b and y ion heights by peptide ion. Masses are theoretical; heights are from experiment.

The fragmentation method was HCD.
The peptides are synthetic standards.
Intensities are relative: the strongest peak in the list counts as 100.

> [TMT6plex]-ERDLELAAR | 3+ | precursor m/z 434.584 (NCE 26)
    175.1190 (60) "y1"
    215.6423 (6) "y4 2+"
    246.1561 (11) "y2"
    258.1606 (19) "b2 2+"
    315.6741 (100) "b3 2+"
    317.1932 (43) "y3"
    359.2128 (8) "b1"
    372.2161 (7) "b4 2+"
    430.2773 (80) "y4"
    436.7374 (52) "b5 2+"
    472.2696 (14) "y8 2+"
    493.2794 (35) "b6 2+"
    515.3139 (7) "b2"
    528.7980 (82) "b7 2+"
    559.3198 (39) "y5"
    564.3165 (76) "b8 2+"
    672.4039 (43) "y6"
    787.4308 (10) "y7"
    872.4675 (4) "b5"
    1056.5887 (3) "b7"

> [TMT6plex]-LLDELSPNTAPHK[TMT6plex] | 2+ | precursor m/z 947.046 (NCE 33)
    343.2543 (30) "b1"
    376.2757 (59) "y1"
    456.3383 (19) "b2"
    513.3347 (11) "y2"
    571.3653 (51) "b3"
    610.3874 (100) "y3"
    681.4245 (14) "y4"
    700.4079 (38) "b4"
    782.4722 (11) "y5"
    813.4919 (27) "b5"
    900.5240 (49) "b6"
    993.5679 (35) "y7"
    1080.6000 (19) "y8"
    1193.6840 (8) "y9"
    1212.6674 (22) "b9"
    1283.7045 (24) "b10"
    1322.7266 (19) "y10"
    1437.7535 (5) "y11"
    1517.8162 (8) "b12"
    1550.8376 (5) "y12"

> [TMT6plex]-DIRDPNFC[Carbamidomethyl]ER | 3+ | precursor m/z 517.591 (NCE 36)
    175.1190 (23) "y1"
    304.1616 (4) "y2"
    307.6948 (13) "b3 2+"
    345.1971 (53) "b1"
    365.2083 (62) "b4 2+"
    411.6818 (4) "y6 2+"
    413.7346 (1) "b5 2+"
    458.2812 (8) "b2"
    464.1922 (8) "y3"
    470.7561 (12) "b6 2+"
    544.2903 (10) "b7 2+"
    547.2458 (1) "y8 2+"
    603.7878 (100) "y9 2+"
    611.2606 (13) "y4"
    614.3823 (2) "b3"
    624.3057 (8) "b8 2+"
    688.8270 (10) "b9 2+"
    725.3035 (8) "y5"
    729.4092 (2) "b4"
    822.3563 (59) "y6"
    937.3832 (6) "y7"